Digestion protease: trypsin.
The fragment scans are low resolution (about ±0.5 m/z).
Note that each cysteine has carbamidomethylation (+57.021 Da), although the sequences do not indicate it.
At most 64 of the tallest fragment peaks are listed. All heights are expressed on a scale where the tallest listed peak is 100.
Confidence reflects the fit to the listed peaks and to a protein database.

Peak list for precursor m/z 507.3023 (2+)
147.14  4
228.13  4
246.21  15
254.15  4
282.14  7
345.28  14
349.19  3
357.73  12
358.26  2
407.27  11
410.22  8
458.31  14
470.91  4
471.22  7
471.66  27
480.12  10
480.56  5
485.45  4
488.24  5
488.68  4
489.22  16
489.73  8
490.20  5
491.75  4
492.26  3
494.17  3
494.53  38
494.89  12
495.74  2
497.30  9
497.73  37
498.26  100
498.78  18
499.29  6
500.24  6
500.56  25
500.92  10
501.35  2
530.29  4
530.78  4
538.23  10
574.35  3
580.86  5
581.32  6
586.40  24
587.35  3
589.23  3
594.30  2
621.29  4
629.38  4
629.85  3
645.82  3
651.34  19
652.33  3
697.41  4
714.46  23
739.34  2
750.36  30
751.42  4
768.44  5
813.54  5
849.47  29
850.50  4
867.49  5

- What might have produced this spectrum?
  EAVQQLVVK
Certainty: 99%

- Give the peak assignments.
  498.26 → p-H2O++
750.36 → b7-H2O
849.47 → b8-H2O
586.40 → y5
714.46 → y6
651.34 → b6-H2O
246.21 → y2
458.31 → y4
345.28 → y3
357.73 → y6++
407.27 → y7++
538.23 → b5-H2O
410.22 → b4-H2O
282.14 → b3-H2O
867.49 → b8
813.54 → y7
768.44 → b7
147.14 → y1
697.41 → y6-NH3
587.35 → y5 isotope

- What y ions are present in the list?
  y1, y2, y3, y4, y5, y6 and y7.